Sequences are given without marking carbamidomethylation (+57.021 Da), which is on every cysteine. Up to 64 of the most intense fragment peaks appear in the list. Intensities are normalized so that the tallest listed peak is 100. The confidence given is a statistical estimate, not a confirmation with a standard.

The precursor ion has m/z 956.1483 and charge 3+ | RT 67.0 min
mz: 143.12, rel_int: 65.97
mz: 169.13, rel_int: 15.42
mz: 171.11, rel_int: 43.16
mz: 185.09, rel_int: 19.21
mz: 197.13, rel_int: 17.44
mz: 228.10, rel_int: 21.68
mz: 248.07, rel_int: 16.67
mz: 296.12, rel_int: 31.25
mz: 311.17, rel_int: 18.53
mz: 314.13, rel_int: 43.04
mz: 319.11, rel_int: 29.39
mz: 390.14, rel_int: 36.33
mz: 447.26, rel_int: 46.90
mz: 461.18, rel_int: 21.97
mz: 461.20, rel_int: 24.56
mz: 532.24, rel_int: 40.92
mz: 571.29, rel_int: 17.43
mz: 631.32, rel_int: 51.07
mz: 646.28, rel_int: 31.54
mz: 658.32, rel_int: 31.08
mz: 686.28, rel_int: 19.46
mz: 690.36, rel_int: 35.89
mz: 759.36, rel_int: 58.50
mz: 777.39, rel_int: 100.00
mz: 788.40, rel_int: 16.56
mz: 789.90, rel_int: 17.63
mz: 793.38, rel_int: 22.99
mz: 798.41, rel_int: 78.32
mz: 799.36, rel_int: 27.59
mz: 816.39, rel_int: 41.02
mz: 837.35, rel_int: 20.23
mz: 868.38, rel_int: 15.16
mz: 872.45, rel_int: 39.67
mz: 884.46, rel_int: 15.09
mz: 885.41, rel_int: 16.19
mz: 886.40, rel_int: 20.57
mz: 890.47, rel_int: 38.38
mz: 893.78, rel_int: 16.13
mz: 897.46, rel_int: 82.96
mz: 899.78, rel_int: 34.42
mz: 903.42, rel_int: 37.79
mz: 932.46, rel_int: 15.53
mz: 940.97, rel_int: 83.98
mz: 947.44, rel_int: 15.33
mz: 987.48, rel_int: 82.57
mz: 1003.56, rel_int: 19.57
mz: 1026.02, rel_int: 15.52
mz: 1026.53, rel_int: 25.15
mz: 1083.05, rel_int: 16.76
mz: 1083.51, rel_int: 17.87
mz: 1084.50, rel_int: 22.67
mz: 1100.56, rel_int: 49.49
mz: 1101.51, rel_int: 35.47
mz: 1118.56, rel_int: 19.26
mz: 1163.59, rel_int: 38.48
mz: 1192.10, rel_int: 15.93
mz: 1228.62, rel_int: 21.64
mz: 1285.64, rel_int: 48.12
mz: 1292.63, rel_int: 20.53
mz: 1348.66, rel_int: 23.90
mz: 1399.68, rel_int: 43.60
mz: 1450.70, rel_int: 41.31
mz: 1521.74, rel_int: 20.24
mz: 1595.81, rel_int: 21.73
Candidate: AVPSEFANGLSPTPVNGGALDLTSSHAEK
Confidence in the match: 99%
Modified residues: none | Molecular formula: C124H196N34O44 | Calculated monoisotopic mass: 2865.4145 Da | Share of listed intensity explained: 59% | Taxon: Homo sapiens | Precursor neutral mass: 2865.423 Da | Order taken from the database: A1-V2, P3-E5, G9-L10, P12-T13, P14-V15, G18-A19, S25-K29
Peak assignments: 571.29 (y5), 658.32 (y6), 759.36 (y7), 872.45 (y8), 987.48 (y9), 1100.56 (y10), 1228.62 (y12), 1285.64 (y13), 1399.68 (y14), 1595.81 (y16), 798.41 (y16(2+)), 897.46 (y18(2+)), 940.97 (y19(2+)), 1026.02 (y21(2+)), 1083.05 (y22(2+)), 1118.56 (y23(2+)), 1192.10 (y24(2+)), 1348.66 (y27(2+)), 171.11 (b2), 816.39 (b8), 789.90 (y16-NH3(2+)), 932.46 (y19-NH3(2+)), 799.36 (b8-NH3), 143.12 (a2), 788.40 (a8), 169.13 (int(VP-CO)), 185.09 (int(PS)), 197.13 (int(VP)), 296.12 (int(PSE-H2O)), 311.17 (int(PVN)), 314.13 (int(PSE)), 461.20 (int(PSEF)), 532.24 (int(PSEFA)), 646.28 (int(PSEFAN)), 1026.53 (y21(2+)+i)

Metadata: Taxon: Homo sapiens. Recorded for this sample: strain: U2OS; material: cells; method: Q Exactive HF. Proteins were digested with trypsin. Frag. method: HCD.